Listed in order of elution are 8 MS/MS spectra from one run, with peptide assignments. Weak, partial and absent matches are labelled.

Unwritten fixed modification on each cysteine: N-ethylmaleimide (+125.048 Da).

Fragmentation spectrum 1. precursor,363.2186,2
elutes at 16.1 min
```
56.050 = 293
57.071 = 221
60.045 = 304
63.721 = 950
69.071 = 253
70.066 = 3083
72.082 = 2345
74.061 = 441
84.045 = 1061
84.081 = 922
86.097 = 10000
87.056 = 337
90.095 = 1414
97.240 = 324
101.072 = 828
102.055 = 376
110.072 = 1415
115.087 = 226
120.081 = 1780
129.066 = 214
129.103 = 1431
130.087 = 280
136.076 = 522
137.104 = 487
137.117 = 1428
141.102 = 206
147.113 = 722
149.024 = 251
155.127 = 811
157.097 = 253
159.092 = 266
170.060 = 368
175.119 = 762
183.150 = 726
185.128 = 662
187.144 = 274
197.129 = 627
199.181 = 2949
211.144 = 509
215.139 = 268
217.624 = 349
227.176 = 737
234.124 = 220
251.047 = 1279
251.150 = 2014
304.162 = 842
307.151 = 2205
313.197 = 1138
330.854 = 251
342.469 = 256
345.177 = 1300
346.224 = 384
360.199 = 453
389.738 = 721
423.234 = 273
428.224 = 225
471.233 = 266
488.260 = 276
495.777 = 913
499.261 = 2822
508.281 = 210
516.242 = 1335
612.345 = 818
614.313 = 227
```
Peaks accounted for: 74.061 = T immonium; 86.097 = L/I immonium; 137.117 = y(1)-H2O; 155.127 = y(1); 199.181 = a(2); 227.176 = b(2); 313.197 = y(3); 428.224 = y(4); 499.261 = y(5); 612.345 = y(6)
Peptide call: IIADTGK(+8.01) - favoured, 80%
Measured neutral mass: 724.423 Da

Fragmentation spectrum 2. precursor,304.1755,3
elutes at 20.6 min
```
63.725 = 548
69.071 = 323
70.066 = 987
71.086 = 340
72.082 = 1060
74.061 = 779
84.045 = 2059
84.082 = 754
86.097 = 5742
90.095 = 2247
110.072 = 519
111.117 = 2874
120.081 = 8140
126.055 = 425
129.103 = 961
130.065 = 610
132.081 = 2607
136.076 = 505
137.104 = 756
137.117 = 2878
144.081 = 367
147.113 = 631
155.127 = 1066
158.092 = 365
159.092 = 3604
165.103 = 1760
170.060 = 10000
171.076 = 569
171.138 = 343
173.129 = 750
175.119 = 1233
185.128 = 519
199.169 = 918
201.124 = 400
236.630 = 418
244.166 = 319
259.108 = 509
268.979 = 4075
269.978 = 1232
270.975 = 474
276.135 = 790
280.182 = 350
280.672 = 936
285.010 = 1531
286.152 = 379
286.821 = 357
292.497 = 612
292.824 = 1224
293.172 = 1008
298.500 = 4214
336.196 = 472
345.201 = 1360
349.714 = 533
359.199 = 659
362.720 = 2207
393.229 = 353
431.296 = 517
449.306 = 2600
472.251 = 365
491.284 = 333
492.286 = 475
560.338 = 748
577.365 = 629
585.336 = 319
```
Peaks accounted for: 74.061 = T immonium; 84.045 = Q-NH3 immonium; 120.081 = F immonium; 137.117 = y(1)-H2O; 155.127 = y(1); 159.092 = W immonium; 280.182 = y(5)-H2O++; 280.672 = y(5)-NH3++; 298.500 = precursor-NH3+++; 362.720 = y(6)++; 431.296 = y(4)-H2O; 449.306 = y(4); 560.338 = y(5)-NH3; 577.365 = y(5)
Peptide call: WFQGTK(+8.01)K(+8.01) - uncertain, 55%
Measured neutral mass: 909.505 Da

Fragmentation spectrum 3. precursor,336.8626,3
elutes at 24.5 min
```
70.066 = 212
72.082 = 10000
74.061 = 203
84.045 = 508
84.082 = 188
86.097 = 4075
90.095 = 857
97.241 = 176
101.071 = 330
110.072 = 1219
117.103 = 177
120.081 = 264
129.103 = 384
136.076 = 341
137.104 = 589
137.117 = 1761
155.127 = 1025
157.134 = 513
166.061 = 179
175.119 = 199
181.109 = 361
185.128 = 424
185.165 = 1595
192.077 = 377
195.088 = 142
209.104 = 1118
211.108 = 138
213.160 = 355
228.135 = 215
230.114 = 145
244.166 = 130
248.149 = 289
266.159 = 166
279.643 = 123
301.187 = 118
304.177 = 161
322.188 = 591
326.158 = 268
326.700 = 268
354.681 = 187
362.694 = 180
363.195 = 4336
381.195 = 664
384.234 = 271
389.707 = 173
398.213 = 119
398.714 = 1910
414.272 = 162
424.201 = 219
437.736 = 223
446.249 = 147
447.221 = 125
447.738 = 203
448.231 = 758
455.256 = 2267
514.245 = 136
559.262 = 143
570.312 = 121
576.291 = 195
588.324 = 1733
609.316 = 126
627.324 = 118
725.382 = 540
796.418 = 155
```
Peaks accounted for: 72.082 = V immonium; 74.061 = T immonium; 84.045 = Q-NH3 immonium; 86.097 = L/I immonium; 101.071 = Q immonium; 110.072 = H immonium; 120.081 = F immonium; 137.117 = y(1)-H2O; 155.127 = y(1); 157.134 = int. LA-CO; 181.109 = int. AH-CO; 185.128 = int. LA; 185.165 = a(2); 195.088 = int. HG; 209.104 = int. AH; 213.160 = b(2); 230.114 = int. TQ; 322.188 = int. LAH; 354.681 = y(6)-NH3++; 363.195 = y(6)++; 384.234 = y(3); 389.707 = y(7)-H2O++; 398.714 = y(7)++; 446.249 = y(8)-H2O++; 455.256 = y(8)++; 570.312 = y(5)-H2O; 588.324 = y(5); 725.382 = y(6); 796.418 = y(7)
Peptide call: VLAHGFTQK(+8.01) - secure, 99%
Theoretical neutral mass: 1007.5644 Da
Source protein: Glutathione synthetase (Gss2, Q86B44)
Position in protein: 117-125
Measured neutral mass: 1007.566 Da

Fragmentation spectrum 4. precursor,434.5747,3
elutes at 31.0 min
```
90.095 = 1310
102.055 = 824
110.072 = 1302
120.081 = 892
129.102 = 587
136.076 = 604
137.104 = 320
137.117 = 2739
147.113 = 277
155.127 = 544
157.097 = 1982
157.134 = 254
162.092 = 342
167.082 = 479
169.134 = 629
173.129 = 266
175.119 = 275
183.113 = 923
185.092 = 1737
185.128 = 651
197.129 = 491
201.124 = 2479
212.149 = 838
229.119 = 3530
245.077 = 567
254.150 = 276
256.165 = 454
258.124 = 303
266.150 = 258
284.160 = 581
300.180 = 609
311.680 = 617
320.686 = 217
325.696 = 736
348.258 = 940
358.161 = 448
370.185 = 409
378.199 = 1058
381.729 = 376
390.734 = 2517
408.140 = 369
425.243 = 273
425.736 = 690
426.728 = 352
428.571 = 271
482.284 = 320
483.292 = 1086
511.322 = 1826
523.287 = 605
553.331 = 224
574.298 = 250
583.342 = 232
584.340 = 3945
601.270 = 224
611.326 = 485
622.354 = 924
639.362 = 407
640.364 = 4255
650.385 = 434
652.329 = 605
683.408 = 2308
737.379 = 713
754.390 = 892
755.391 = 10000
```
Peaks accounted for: 102.055 = E immonium; 120.081 = F immonium; 137.117 = y(1)-H2O; 155.127 = y(1); 325.696 = y(5)++; 428.571 = precursor-H2O+++; 523.287 = b(4); 553.331 = y(4); 574.298 = b(9)++; 650.385 = y(5); 652.329 = b(5)
Peptide call: NR(+10.01)LEEPFK(+8.01)DK(+8.01) - outside chance, 30%
Measured neutral mass: 1300.702 Da

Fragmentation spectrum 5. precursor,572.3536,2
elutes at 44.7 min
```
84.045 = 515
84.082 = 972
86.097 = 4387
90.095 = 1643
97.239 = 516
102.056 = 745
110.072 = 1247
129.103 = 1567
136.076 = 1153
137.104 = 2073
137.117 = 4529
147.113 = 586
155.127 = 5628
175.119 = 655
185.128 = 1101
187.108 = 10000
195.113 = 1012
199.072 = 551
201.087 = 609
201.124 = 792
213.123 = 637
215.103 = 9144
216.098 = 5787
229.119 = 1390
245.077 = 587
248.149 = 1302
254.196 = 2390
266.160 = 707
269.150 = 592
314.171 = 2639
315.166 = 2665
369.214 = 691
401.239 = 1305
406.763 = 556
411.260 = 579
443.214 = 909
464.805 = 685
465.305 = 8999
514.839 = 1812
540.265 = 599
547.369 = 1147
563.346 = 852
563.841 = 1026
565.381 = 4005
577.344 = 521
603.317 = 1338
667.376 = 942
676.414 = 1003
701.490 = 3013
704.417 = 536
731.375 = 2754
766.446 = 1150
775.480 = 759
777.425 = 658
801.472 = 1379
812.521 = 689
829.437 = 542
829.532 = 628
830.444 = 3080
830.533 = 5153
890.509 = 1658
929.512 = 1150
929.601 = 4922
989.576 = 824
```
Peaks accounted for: 84.045 = E-H2O immonium; 86.097 = L/I immonium; 102.056 = E immonium; 137.117 = y(1)-H2O; 155.127 = y(1); 187.108 = a(2); 201.124 = int. VE-CO; 215.103 = b(2); 229.119 = int. VE; 248.149 = int. EK(+8.01)-H2O; 254.196 = y(2); 266.160 = int. EK(+8.01); 314.171 = b(3); 406.763 = y(7)-H2O++; 411.260 = int. PTIV; 443.214 = b(4); 465.305 = y(8)++; 514.839 = y(9)++; 547.369 = y(5)-H2O; 563.346 = precursor-H2O++; 563.841 = precursor-NH3++; 565.381 = y(5); 701.490 = y(6); 777.425 = b(7); 812.521 = y(7)-H2O; 830.533 = y(7); 890.509 = b(8); 929.601 = y(8); 989.576 = b(9)
Peptide call: DVVEK(+8.01)PTIVK(+8.01) - secure, 99%
Theoretical neutral mass: 1142.6882 Da
Source protein: Regulator of chromosome condensation (Rcc1, P25171)
Position in protein: 332-341
Measured neutral mass: 1142.693 Da

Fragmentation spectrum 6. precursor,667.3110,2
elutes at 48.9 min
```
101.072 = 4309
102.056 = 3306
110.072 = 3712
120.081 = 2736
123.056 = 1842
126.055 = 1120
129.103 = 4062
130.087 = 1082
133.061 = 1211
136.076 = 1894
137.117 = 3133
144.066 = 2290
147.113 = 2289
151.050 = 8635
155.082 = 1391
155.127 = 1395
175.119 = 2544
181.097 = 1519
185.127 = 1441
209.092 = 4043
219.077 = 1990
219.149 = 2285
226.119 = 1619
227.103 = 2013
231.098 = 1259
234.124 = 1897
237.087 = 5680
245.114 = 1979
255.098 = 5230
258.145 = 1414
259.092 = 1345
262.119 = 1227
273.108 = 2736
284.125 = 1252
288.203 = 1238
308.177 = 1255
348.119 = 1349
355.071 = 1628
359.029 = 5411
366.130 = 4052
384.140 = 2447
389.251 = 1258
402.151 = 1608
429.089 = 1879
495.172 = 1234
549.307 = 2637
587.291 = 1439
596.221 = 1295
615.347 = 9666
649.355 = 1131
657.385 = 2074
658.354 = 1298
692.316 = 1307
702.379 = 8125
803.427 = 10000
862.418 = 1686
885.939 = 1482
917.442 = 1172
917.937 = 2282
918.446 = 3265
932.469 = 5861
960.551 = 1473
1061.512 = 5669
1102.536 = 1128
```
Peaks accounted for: 102.056 = E immonium; 144.066 = a(1); 175.119 = y(1); 245.114 = a(2); 255.098 = b(2)-H2O; 273.108 = b(2); 288.203 = y(2); 308.177 = y(5)++; 384.140 = b(3)-H2O; 389.251 = y(3); 402.151 = b(3); 615.347 = y(5); 702.379 = y(6); 803.427 = y(7); 932.469 = y(8); 1061.512 = y(9)
Peptide call: (+42.01)-ETEETSPETLR - probable, 85%
Theoretical neutral mass: 1332.6045 Da
Source protein: Complex I assembly factor Egm, mitochondrial (Egm, Q5U117)
Position in protein: 113-123
Measured neutral mass: 1332.607 Da

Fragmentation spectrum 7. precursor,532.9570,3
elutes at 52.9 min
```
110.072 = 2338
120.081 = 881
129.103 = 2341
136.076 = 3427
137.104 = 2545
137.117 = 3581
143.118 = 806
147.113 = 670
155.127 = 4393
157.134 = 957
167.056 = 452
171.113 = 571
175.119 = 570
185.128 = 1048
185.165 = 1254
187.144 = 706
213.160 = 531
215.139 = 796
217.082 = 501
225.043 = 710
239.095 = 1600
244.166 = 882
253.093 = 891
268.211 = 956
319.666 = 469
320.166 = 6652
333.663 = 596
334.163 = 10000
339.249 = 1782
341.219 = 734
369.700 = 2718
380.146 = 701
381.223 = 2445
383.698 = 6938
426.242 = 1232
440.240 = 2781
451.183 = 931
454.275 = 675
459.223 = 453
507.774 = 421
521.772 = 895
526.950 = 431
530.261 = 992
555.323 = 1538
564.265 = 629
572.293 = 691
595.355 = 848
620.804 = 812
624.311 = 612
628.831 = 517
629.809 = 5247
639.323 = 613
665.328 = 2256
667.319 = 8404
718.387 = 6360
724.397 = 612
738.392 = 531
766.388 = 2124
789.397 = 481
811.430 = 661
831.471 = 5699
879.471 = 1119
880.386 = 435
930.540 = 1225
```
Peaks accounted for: 110.072 = H immonium; 136.076 = Y immonium; 137.117 = y(1)-H2O; 155.127 = y(1); 157.134 = int. AL-CO; 185.128 = int. AL; 185.165 = int. VI-CO; 213.160 = int. VI; 217.082 = int. TD; 268.211 = y(2); 334.163 = b(5)++; 339.249 = y(3); 380.146 = int. YTD; 383.698 = b(6)++; 440.240 = b(7)++; 451.183 = int. YTDA; 454.275 = y(4); 459.223 = b(3); 521.772 = b(8)++; 526.950 = precursor-H2O+++; 530.261 = b(4); 555.323 = y(5); 572.293 = b(9)++; 620.804 = b(10)-H2O++; 629.809 = b(10)++; 639.323 = a(5); 665.328 = b(11)++; 667.319 = b(5); 718.387 = y(6); 738.392 = a(6); 766.388 = b(6); 831.471 = y(7); 879.471 = b(7); 930.540 = y(8)
Peptide call: YR(+10.01)EAHVIYTDALK(+8.01) - secure, 99%
Theoretical neutral mass: 1595.8427 Da
Source protein: RE69804p (Tpr2, Q8IGL2)
Position in protein: 293-305
Measured neutral mass: 1595.849 Da

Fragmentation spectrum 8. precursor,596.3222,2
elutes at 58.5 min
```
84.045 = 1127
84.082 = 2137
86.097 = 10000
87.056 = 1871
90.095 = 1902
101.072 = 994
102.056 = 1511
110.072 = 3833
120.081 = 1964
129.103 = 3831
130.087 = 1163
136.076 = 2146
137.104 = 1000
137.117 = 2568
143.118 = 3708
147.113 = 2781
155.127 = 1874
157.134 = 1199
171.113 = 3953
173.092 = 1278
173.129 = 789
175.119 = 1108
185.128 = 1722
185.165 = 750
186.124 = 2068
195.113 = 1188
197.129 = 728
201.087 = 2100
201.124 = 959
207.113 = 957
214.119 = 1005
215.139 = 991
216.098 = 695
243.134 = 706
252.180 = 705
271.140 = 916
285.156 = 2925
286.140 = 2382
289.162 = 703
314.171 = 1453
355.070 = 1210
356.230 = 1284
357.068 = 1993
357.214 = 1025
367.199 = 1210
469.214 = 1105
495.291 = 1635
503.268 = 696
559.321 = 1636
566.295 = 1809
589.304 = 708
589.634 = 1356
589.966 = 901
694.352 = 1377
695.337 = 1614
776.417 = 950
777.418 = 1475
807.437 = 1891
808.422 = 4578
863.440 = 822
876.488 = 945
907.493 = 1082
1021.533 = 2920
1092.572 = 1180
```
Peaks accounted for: 84.045 = Q-NH3 immonium; 84.082 = K-NH3 immonium; 86.097 = L/I immonium; 87.056 = N immonium; 101.072 = Q immonium; 129.103 = y(1)-H2O; 130.087 = y(1)-NH3; 136.076 = Y immonium; 143.118 = a(2); 147.113 = y(1); 171.113 = b(2); 285.156 = b(3); 314.171 = int. LQ(+0.98)A; 367.199 = y(3); 566.295 = y(5); 695.337 = y(6); 807.437 = b(8)-H2O; 808.422 = y(7); 907.493 = y(8); 1021.533 = y(9); 1092.572 = y(10)
Peptide call: VANVLQ(+0.98)AQGYK - probable, 95%
Theoretical neutral mass: 1190.6295 Da
Source protein: long-chain-fatty-acid--CoA ligase (Fatp1, E1JHE4)
Position in protein: 214-224
Measured neutral mass: 1190.630 Da

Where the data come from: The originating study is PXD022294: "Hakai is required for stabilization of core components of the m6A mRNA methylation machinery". The sample derives from Drosophila melanogaster. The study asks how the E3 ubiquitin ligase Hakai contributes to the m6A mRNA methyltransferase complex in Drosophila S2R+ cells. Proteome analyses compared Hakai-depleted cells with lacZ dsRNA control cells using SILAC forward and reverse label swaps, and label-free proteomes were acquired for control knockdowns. Sample conditions: strain: S2R+; material: cells; silac mix: Hakai knockdown (heavy) vs lacZ control knockdown (light), forward. Protein digestion was performed with trypsin. Acquisition details: instrument Q Exactive Plus, fragmentation HCD.